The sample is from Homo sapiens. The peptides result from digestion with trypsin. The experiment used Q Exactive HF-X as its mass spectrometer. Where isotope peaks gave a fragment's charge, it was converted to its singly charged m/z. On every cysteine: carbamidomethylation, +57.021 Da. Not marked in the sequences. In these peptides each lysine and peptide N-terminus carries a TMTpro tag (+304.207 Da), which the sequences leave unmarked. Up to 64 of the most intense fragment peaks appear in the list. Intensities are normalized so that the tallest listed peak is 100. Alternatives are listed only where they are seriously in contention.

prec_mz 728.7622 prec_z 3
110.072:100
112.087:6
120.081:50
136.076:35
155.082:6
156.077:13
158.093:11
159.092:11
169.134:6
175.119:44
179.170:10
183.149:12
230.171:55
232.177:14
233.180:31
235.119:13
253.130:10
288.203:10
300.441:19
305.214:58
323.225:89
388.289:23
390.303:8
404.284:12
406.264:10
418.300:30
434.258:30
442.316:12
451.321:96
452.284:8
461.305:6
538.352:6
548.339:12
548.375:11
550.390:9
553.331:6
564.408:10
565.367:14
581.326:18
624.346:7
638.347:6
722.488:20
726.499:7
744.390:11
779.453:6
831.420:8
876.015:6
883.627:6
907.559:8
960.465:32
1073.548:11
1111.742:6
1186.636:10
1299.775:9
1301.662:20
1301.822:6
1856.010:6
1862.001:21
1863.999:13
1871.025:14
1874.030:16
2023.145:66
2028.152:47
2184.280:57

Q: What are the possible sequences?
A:
1. EFYSEILDKK | 99%

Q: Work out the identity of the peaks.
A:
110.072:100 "unknown"
112.087:6 "unknown"
120.081:50 "F immonium"
136.076:35 "Y immonium"
155.082:6 "unknown"
156.077:13 "unknown"
158.093:11 "unknown"
159.092:11 "unknown"
169.134:6 "unknown"
175.119:44 "unknown"
179.170:10 "unknown"
183.149:12 "unknown"
230.171:55 "unknown"
232.177:14 "unknown"
233.180:31 "unknown"
235.119:13 "unknown"
253.130:10 "unknown"
288.203:10 "unknown"
300.441:19 "unknown"
305.214:58 "cleaved tag"
323.225:89 "unknown"
388.289:23 "unknown"
390.303:8 "unknown"
404.284:12 "unknown"
406.264:10 "a1"
418.300:30 "unknown"
434.258:30 "b1"
442.316:12 "y2++"
451.321:96 "y1"
452.284:8 "unknown"
461.305:6 "unknown"
538.352:6 "unknown"
548.339:12 "unknown"
548.375:11 "unknown"
550.390:9 "unknown"
553.331:6 "a2"
564.408:10 "unknown"
565.367:14 "unknown"
581.326:18 "b2"
624.346:7 "unknown"
638.347:6 "unknown"
722.488:20 "unknown"
726.499:7 "unknown"
744.390:11 "b3"
779.453:6 "unknown"
831.420:8 "b4"
876.015:6 "y9++"
883.627:6 "y2"
907.559:8 "unknown"
960.465:32 "b5"
1073.548:11 "b6"
1111.742:6 "y4"
1186.636:10 "b7"
1299.775:9 "unknown"
1301.662:20 "b8"
1301.822:6 "unknown"
1856.010:6 "unknown"
1862.001:21 "unknown"
1863.999:13 "unknown"
1871.025:14 "unknown"
1874.030:16 "unknown"
2023.145:66 "unknown"
2028.152:47 "unknown"
2184.280:57 "parent"

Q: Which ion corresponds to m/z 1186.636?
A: Assignment for m/z 1186.636: b7, i.e. the first 7 residues (EFYSEIL), charge 1+.